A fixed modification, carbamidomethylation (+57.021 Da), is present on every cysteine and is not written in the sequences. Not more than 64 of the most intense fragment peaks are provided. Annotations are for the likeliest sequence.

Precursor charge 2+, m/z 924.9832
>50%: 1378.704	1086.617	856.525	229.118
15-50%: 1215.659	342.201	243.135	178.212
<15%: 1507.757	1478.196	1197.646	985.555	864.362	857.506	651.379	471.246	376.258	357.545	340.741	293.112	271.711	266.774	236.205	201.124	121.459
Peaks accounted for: 229.12 -> b(2) | 856.53 -> y(8) | 1086.62 -> y(10) | 1378.70 -> y(12) | 1215.66 -> y(11) | 342.20 -> b(3) | 243.14 -> internal EI | 1507.76 -> y(13) | 293.11 -> internal EY | 201.12 -> a(2) | 471.25 -> b(4) | 985.56 -> y(9) | 1197.65 -> y(11)-H2O | 376.26 -> y(3)
Likeliest peptide: VEIEYETEPVANVTKK 0.99
Monoisotopic mass: 1847.9517 Da
Backbone bonds with an ion: 8 of 15
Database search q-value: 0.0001
Organism: Trichoplusia ni
Neutral mass: 1847.952 Da
Stretches of unproven order: V1-E2, P9-V13, T14-K16

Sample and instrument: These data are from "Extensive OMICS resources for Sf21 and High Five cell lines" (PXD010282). The study's record names Spodoptera frugiperda and Trichoplusia ni. Experimental condition: strain: High Five; material: cells; extract: tryptic peptides, high pH reversed-phase prefractionated; method: MaxQuant Andromeda peak list, HCD FTMS. Digestion protease: trypsin. Fragment m/z values are singly charged equivalents where a charge could be assigned, and as recorded otherwise.